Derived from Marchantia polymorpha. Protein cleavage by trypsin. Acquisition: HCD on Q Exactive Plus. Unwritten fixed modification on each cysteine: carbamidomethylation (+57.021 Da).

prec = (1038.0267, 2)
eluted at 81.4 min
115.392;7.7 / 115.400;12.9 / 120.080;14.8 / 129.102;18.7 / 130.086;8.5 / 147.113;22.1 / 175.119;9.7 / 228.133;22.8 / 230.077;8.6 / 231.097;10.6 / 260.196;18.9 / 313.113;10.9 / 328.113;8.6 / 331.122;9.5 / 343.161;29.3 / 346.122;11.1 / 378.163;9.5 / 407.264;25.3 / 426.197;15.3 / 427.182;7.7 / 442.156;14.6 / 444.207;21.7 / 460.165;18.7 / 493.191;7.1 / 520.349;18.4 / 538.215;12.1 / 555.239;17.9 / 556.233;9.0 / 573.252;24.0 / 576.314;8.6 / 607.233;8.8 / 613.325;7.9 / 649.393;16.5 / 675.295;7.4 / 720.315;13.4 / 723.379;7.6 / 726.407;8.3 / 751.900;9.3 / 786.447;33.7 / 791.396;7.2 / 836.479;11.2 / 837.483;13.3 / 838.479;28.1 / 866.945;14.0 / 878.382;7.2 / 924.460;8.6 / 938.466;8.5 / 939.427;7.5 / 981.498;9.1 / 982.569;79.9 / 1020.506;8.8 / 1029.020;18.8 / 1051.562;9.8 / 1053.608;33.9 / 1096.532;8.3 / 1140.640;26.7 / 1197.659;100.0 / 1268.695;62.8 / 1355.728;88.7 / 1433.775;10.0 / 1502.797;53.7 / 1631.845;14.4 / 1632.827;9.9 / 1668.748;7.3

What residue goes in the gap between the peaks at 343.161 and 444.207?
The residue mass of threonine (T) is 101.048, which matches the gap of 101.046.

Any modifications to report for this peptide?
No modifications to list.

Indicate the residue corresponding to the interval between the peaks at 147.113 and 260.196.
That is a gap of 113.083, so it matches leucine or isoleucine (L/I) (residue mass 113.084).

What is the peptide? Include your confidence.
LNDTEFSAGSAPVHELFLK
Certainty: very strong, 99%

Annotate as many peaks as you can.
120.080 = immonium F | 129.102 = y1-H2O | 130.086 = y1-NH3 | 147.113 = y1 | 228.133 = b2 | 230.077 = int ND | 231.097 = int TE | 260.196 = y2 | 313.113 = int NDT-H2O | 328.113 = int DTE-H2O | 331.122 = int NDT | 343.161 = b3 | 346.122 = int DTE | 378.163 = int TEF | 407.264 = y3 | 426.197 = b4-H2O | 427.182 = b4-NH3 | 444.207 = b4 | 460.165 = int NDTE | 493.191 = int DTEF | 520.349 = y4 | 555.239 = b5-H2O | 573.252 = b5 | 576.314 = int PVHEL | 649.393 = y5 | 720.315 = b6 | 723.379 = int PVHELF | 751.900 = y14^2+ | 786.447 = y6 | 866.945 = y16^2+ | 878.382 = b8 | 924.460 = y17^2+ | 982.569 = y8 | 1029.020 = prec-H2O^2+ | 1053.608 = y9 | 1140.640 = y10 | 1197.659 = y11 | 1268.695 = y12 | 1355.728 = y13 | 1502.797 = y14 | 1631.845 = y15

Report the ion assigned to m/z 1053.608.
m/z 1053.608 is due to y9, that is, the last 9 residues (APVHELFLK), charge 1+.

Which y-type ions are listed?
y1, y2, y3, y4, y5, y6, y8, y9, y10, y11, y12, y13, y14, y15, y16 and y17.

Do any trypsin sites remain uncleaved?
Zero.